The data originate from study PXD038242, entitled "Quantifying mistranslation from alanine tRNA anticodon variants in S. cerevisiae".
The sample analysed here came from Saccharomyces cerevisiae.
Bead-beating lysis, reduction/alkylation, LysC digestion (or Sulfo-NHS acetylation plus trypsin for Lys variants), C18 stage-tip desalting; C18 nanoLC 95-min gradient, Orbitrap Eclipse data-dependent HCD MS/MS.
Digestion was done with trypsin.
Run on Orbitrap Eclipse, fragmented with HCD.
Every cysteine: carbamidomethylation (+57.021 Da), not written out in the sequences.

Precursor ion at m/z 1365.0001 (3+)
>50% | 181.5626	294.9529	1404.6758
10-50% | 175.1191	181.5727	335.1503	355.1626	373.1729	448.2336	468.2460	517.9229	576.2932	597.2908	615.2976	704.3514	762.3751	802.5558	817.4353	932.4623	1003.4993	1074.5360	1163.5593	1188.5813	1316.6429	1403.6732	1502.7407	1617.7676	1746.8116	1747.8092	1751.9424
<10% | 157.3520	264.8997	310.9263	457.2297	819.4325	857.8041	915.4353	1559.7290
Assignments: 175.1191 is y1, 335.1503 is y2, 355.1626 is b4-H2O, 373.1729 is b4, 448.2336 is y3, 457.2297 is internal DEIV, 468.2460 is b5-H2O, 576.2932 is y4, 597.2908 is b6-H2O, 615.2976 is b6, 704.3514 is y5, 762.3751 is b7, 817.4353 is y6, 915.4353 is y7-NH3, 932.4623 is y7, 1003.4993 is y8, 1074.5360 is y9, 1163.5593 is b11, 1188.5813 is y10, 1316.6429 is y11, 1403.6732 is y12, 1404.6758 is y12 iso1, 1502.7407 is y13, 1559.7290 is b14-H2O, 1617.7676 is y14, 1746.8116 is y15, 1747.8092 is y15 iso1
Shortlist:
  DGVTIEFSTNVK(+42.01)DEIVLSGNSVEDVSQNAADLQQICR | 99%
Mods: acetylation on K12
Theoretical neutral mass: 4091.9593 Da
Mass error: +4.7 ppm
Order taken from the database: D1-T4, I5-E6, S8-V11, K12-V22